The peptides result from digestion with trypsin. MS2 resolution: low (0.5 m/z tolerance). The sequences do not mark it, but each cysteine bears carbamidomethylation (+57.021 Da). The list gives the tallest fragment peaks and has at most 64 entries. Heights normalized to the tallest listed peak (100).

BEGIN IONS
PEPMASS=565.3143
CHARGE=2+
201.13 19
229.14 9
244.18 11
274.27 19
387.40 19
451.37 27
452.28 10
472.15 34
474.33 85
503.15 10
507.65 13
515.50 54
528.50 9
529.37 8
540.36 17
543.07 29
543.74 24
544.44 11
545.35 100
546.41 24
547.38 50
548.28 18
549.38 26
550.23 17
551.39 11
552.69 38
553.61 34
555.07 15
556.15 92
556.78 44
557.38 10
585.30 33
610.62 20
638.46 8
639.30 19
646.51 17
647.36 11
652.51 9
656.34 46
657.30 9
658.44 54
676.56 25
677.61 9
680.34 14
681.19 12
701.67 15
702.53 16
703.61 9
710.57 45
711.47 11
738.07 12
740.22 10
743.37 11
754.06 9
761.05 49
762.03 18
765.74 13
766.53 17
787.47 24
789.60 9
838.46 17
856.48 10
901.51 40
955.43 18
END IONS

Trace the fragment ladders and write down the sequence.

For precursor m/z 565.3143 and charge 2+: neutral mass 1128.614 Da.

y series, read from the C-terminus, beginning at water plus a proton (19.018):
y2 274.27: +255.25 = a gap that may be R + V (this step gives no order)
y3 387.40: +113.13 = L/I
y4 474.33: +86.93 = S
y5 545.35: +71.02 = A
y6 658.44: +113.09 = L/I
y7 787.47: +129.03 = E
y8 901.51: +114.04 = N
Step from the final y ion to the whole peptide (MH+): 228.11 = a gap that may be D + L/I, or E + V, or M + P, or N + N (this step gives no order)

b series, N-terminal residue first, counted from a proton (1.007):
b2 229.14: +228.13 = a gap that may be D + L/I, or E + V, or M + P, or N + N (this step gives no order)
b4 472.15: +243.01 = a gap that may be D + K/Q, or E + N, or G + W, or R + S (this step gives no order)
b5 585.30: +113.15 = L/I
b6 656.34: +71.04 = A
b7 743.37: +87.03 = S
b8 856.48: +113.11 = L/I
b9 955.43: +98.95 = V
Interval from the last b ion to the full peptide (MH+ less H2O): 156.18 = R

Sequence with mass gaps: <228.13>NELASLVR. L is written for L/I.

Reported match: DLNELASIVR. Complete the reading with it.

228.13 = DL (calculated 228.111)
Calculated mass 1128.614 Da; observed 1128.614 Da.

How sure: 99%
Fragment matches:
a2	201.13
b2	229.14
y2	274.27
y3	387.40
y8++	451.37
b4	472.15
y4	474.33
y5	545.35
y5 isotope	546.41
precursor-H2O++	556.15
b5	585.30
b6-NH3	639.30
b6	656.34
b6 isotope	657.30
y6	658.44
b7	743.37
y7	787.47
b8-H2O	838.46
b8	856.48
y8	901.51
b9	955.43